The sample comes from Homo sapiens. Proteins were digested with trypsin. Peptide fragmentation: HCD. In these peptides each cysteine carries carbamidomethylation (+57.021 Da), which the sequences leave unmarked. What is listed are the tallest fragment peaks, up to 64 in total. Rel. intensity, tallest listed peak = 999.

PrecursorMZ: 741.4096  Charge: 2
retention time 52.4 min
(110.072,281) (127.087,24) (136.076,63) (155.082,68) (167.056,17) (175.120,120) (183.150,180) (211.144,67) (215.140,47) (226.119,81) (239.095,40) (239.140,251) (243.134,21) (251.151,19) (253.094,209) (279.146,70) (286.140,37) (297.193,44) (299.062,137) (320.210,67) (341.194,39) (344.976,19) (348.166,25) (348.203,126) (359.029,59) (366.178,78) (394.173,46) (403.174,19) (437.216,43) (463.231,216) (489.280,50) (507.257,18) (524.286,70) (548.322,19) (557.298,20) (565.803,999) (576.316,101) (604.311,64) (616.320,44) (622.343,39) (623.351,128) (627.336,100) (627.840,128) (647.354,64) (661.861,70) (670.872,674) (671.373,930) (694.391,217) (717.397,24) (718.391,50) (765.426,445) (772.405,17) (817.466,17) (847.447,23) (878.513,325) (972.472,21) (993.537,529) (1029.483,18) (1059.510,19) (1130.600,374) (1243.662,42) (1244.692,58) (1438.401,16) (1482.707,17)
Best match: [Acetyl]-VPIHDIAAVSYVR (0.99)
Error: +0.6 ppm
Protein match: Cerebral cavernous malformations 2 protein (CCM2, Q9BSQ5)
Order not shown by the fragments: S10-V12
Peaks accounted for:
- y1 +R, 175.120
- y4 +SYV, 524.286
- y5 +V, 623.351
- y6 +A, 694.391
- y7 +A, 765.426
- y8 +I, 878.513
- y9 +D, 993.537
- y10 +H, 1130.600
- y10^2, 565.803
- y11^2 +I, 622.343
- y12^2 +P, 670.872
- b2 +[Acetyl]-VP, 239.140
- b4 +IH, 489.280
- b5 +D, 604.311
- b6 +I, 717.397
- y4-NH3, 507.257
- y12-H2O^2, 661.861
- a2, 211.144
- a5, 576.316
- int. IH, 251.151
- int. HD, 253.094
- int. PIH, 348.203
- int. IHD, 366.178
- int. HDIA, 437.216
- int. PIHD, 463.231
- int. PIHDIA, 647.354
- Imm-H, 110.072
- Imm-Y, 136.076
- y12^2+i, 671.373